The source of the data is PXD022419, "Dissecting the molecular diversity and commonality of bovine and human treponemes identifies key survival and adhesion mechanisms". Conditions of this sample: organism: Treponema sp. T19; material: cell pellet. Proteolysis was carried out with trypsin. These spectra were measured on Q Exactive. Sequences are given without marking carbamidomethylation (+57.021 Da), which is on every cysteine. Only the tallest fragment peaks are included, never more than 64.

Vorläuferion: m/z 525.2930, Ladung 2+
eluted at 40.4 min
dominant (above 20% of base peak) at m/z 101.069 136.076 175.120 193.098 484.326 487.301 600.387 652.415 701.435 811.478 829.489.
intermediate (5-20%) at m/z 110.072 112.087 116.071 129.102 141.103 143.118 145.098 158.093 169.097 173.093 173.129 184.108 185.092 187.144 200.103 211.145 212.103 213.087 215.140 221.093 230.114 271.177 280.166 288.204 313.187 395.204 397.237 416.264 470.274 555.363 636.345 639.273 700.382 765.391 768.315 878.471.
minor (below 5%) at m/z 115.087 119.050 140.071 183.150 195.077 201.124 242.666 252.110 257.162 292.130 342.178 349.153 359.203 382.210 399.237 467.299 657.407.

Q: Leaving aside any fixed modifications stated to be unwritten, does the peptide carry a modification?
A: None to report.

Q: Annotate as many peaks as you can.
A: 175.120 (y1) | 288.204 (y2) | 416.264 (y3) | 487.301 (y4) | 600.387 (y5) | 701.435 (y6) | 829.489 (y7) | 221.093 (b2) | 349.153 (b3) | 158.093 (y1-NH3) | 271.177 (y2-NH3) | 399.237 (y3-NH3) | 470.274 (y4-NH3) | 811.478 (y7-H2O) | 193.098 (a2) | 187.144 (int. TL-CO) | 200.103 (int. AQ) | 212.103 (int. QT-H2O) | 215.140 (int. TL) | 230.114 (int. QT) | 292.130 (int. YQ) | 313.187 (int. LAQ) | 112.087 (R-NH3 immonium) | 136.076 (Y immonium)

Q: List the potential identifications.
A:
- GYQTLAQLR (99%)

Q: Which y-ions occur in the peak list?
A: y1, y2, y3, y4, y5, y6 and y7.

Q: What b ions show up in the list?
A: b2 and b3.